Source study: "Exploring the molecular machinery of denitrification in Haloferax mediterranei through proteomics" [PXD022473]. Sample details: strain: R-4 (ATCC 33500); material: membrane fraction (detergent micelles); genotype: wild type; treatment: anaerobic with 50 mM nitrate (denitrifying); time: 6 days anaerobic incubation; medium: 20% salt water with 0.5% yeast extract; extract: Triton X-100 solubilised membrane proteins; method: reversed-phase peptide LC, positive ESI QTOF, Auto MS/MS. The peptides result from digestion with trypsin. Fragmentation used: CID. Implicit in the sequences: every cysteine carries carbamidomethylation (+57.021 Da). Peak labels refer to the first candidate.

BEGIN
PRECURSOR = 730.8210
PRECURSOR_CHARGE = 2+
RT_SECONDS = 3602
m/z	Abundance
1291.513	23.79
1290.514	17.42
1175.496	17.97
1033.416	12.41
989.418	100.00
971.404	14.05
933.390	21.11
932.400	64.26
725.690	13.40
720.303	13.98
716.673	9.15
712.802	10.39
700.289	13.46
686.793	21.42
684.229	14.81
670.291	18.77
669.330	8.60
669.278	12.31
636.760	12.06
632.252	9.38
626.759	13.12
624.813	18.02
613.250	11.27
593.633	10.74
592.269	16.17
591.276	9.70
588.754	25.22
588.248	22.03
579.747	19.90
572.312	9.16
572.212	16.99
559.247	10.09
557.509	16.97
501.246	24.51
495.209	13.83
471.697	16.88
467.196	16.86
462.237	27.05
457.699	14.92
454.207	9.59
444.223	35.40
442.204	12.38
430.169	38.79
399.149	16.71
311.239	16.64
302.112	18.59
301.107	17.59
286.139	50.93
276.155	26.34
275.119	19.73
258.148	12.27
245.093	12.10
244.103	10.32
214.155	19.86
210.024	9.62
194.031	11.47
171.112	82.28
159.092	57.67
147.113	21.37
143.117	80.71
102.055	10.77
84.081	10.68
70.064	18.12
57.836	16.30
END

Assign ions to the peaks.
147.11 is y1, 276.16 is y2, 462.24 is y3, 591.28 is y4, 932.40 is y7, 989.42 is y8, 495.21 is y8 2+, 1175.50 is y9, 588.25 is y9 2+, 1290.51 is y10, 171.11 is b2, 286.14 is b3, 444.22 is y3-H2O, 457.70 is y7-H2O 2+, 971.40 is y8-H2O, 579.75 is y9-NH3 2+, 636.76 is y10-H2O 2+, 686.79 is y11-NH3 2+, 454.21 is b4-H2O, 143.12 is a2, 258.15 is a3, 302.11 is internal DW, 399.15 is internal GPED, 70.06 is Imm-P, 84.08 is Imm-K-NH3, 102.06 is Imm-E, 159.09 is Imm-W, 588.75 is y9 2+ iso1, 1291.51 is y10 iso1

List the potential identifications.
AVDWGPEDEWEK, high, 99%

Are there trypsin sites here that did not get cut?
No missed sites.

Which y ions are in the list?
y1, y2, y3, y4, y7, y8, y9 and y10.

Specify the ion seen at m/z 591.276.
The ion y4 gives the peak at m/z 591.276; it corresponds to the last 4 residues (EWEK), charge 1+.